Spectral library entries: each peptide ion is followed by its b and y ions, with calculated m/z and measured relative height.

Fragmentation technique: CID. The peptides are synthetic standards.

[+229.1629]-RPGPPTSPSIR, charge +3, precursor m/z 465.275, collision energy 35
175.119 (27%) <y1>, 193.639 (3%) <b1^2+>, 236.648 (4%) <y4^2+>, 270.676 (12%) <b3^2+>, 280.164 (1%) <y5^2+>,
288.203 (3%) <y2>, 319.203 (5%) <b4^2+>, 330.687 (2%) <y6^2+>, 367.729 (7%) <b5^2+>, 375.235 (5%) <y3>,
379.214 (3%) <y7^2+>, 386.271 (11%) <b1>, 418.253 (10%) <b6^2+>, 427.740 (24%) <y8^2+>, 456.251 (24%) <y9^2+>,
472.288 (20%) <y4>, 483.324 (2%) <b2>, 504.777 (8%) <y10^2+>, 510.295 (6%) <b8^2+>, 540.346 (23%) <b3>,
553.811 (100%) <b9^2+>, 559.320 (21%) <y5>, 610.353 (71%) <b10^2+>, 637.398 (2%) <b4>, 660.367 (11%) <y6>,
757.420 (25%) <y7>, 854.473 (4%) <y8>, 922.531 (1%) <b7>, 1008.547 (3%) <y10>, 1106.616 (2%) <b9>

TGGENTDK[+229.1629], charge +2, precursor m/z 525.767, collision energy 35
159.076 (2%) <b2>, 216.098 (11%) <b3>, 345.140 (36%) <b4>, 353.700 (9%) <y4^2+>, 376.276 (64%) <y1>,
418.222 (5%) <y5^2+>, 446.732 (45%) <y6^2+>, 459.183 (27%) <b5>, 475.243 (9%) <y7^2+>, 491.303 (100%) <y2>,
560.231 (24%) <b6>, 592.350 (56%) <y3>, 675.258 (22%) <b7>, 706.393 (53%) <y4>, 835.436 (5%) <y5>,
892.457 (7%) <y6>

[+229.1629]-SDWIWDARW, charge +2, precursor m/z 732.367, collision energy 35
317.202 (8%) <b1>, 361.198 (1%) <y2>, 432.229 (84%) <b2>, 516.756 (1%) <y7^2+>, 547.262 (2%) <y4>,
574.270 (2%) <y8^2+>, 618.308 (13%) <b3>, 630.322 (20%) <b8^2+>, 846.426 (3%) <y6>, 917.472 (4%) <b5>,
1032.499 (100%) <b6>, 1103.536 (3%) <b7>, 1147.532 (2%) <y8>

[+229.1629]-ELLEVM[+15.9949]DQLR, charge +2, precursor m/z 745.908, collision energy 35
416.262 (4%) <y3>, 472.297 (2%) <b2>, 585.381 (1%) <b3>, 714.424 (100%) <b4>, 777.392 (1%) <y6>,
1019.519 (1%) <y8>, 1075.554 (3%) <b7>

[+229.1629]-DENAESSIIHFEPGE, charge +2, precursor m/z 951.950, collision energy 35
302.135 (2%) <y3>, 345.197 (2%) <b1>, 431.177 (1%) <y4>, 474.240 (1%) <b2>, 588.283 (1%) <b3>,
658.312 (1%) <y12^2+>, 659.320 (1%) <b4>, 663.330 (27%) <b10^2+>, 715.305 (8%) <y6>, 736.865 (23%) <b11^2+>,
779.855 (1%) <y14^2+>, 788.362 (6%) <b5>, 801.386 (100%) <b12^2+>, 828.389 (4%) <y7>, 849.912 (3%) <b13^2+>,
875.394 (2%) <b6>, 878.423 (6%) <b14^2+>, 962.426 (3%) <b7>, 1075.510 (13%) <b8>, 1115.537 (5%) <y10>,
1188.595 (29%) <b9>, 1325.653 (5%) <b10>, 1472.722 (3%) <b11>, 1558.702 (2%) <y14>, 1601.765 (4%) <b12>

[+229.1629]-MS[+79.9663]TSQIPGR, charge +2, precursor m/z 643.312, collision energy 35
232.140 (2%) <y2>, 329.193 (93%) <y3>, 361.211 (17%) <b1>, 379.711 (2%) <y7^2+>, 442.277 (38%) <y4>,
463.211 (2%) <y8^2+>, 528.209 (20%) <b2>, 570.336 (20%) <y5>, 629.257 (19%) <b3>, 657.368 (21%) <y6>,
716.289 (8%) <b4>, 758.416 (90%) <y7>, 844.347 (17%) <b5>, 925.414 (4%) <y8>, 957.431 (100%) <b6>,
1054.484 (1%) <b7>, 1111.506 (7%) <b8>

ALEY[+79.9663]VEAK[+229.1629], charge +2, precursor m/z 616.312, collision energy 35
185.128 (2%) <b2>, 314.171 (4%) <b3>, 338.216 (2%) <y4^2+>, 376.276 (82%) <y1>, 447.313 (63%) <y2>,
524.252 (46%) <y6^2+>, 557.201 (36%) <b4>, 576.355 (100%) <y3>, 580.794 (6%) <y7^2+>, 656.269 (42%) <b5>,
675.424 (33%) <y4>, 785.312 (38%) <b6>, 856.349 (43%) <b7>, 918.453 (21%) <y5>, 1047.496 (4%) <y6>

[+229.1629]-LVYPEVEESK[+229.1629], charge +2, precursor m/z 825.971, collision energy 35
343.254 (32%) <b1>, 376.276 (6%) <y1>, 442.323 (56%) <b2>, 463.308 (18%) <y2>, 523.782 (3%) <y7^2+>,
592.350 (16%) <y3>, 605.386 (58%) <b3>, 702.439 (2%) <b4>, 721.393 (10%) <y4>, 820.461 (3%) <y5>,
831.481 (5%) <b5>, 930.550 (7%) <b6>, 949.504 (6%) <y6>, 1046.557 (100%) <y7>, 1059.592 (9%) <b7>,
1188.635 (10%) <b8>, 1209.620 (44%) <y8>, 1275.667 (3%) <b9>, 1308.688 (22%) <y9>

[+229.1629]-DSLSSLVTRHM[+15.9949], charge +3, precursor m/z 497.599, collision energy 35
166.053 (6%) <y1>, 230.110 (11%) <y3^2+>, 280.634 (6%) <y4^2+>, 303.112 (11%) <y2>, 330.168 (22%) <y5^2+>,
345.197 (28%) <b1>, 386.710 (11%) <y6^2+>, 430.226 (17%) <y7^2+>, 432.229 (56%) <b2>, 459.213 (28%) <y3>,
473.742 (17%) <y8^2+>, 530.284 (6%) <y9^2+>, 545.313 (28%) <b3>, 560.261 (100%) <y4>, 573.800 (6%) <y10^2+>,
594.843 (67%) <b9^2+>, 632.345 (22%) <b4>, 659.329 (72%) <y5>, 663.372 (39%) <b10^2+>, 719.377 (50%) <b5>,
772.413 (6%) <y6>, 832.461 (33%) <b6>